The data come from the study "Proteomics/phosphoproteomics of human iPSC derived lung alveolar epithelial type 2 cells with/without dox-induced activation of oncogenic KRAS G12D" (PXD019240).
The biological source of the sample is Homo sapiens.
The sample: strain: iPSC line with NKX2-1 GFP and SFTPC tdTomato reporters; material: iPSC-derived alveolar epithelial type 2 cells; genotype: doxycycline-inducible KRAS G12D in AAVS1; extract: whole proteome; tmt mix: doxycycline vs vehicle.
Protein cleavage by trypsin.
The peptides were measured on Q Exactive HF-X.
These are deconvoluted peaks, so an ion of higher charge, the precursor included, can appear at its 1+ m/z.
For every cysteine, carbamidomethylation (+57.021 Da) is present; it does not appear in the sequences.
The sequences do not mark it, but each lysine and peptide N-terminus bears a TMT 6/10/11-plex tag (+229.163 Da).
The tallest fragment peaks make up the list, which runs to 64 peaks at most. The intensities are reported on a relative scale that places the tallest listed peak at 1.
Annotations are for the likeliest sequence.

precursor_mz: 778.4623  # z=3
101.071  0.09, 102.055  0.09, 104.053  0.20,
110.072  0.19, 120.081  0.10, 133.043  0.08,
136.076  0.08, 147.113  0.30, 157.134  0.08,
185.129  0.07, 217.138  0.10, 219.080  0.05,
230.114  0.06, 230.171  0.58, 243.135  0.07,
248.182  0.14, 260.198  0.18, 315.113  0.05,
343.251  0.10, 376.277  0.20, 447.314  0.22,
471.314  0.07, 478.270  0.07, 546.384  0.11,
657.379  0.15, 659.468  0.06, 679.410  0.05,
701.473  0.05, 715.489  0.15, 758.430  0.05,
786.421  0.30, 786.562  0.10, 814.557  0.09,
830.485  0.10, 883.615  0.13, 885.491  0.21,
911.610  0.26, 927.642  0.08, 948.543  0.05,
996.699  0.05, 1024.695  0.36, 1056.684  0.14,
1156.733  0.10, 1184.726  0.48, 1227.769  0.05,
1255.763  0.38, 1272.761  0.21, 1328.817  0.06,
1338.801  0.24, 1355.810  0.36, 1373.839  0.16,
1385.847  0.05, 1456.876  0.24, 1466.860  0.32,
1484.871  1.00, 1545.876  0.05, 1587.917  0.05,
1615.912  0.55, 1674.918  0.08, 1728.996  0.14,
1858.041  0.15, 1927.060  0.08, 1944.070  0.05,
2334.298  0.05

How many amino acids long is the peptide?
It has 14 residues.

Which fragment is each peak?
376.28 -> y1 | 447.31 -> y2 | 546.38 -> y3 | 659.47 -> y4 | 948.54 -> y6 | 701.47 -> b2 | 814.56 -> b3 | 927.64 -> b4 | 1056.68 -> b5 | 1272.76 -> b7 | 1385.85 -> b8 | 1545.88 -> b9 | 1674.92 -> b10 | 786.56 -> a3 | 102.06 -> imm. E | 133.04 -> imm. C(cam) | 230.17 -> intact tag

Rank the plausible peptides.
KNILEESLCELVAK (confidence 0.99)

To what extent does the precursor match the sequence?
theoretical_mz=778.4621; error=+0.3 ppm.

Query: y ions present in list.
y1, y2, y3, y4 and y6.

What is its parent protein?
DNA-dependent protein kinase catalytic subunit (PRKDC, P78527), residues 2334 to 2347.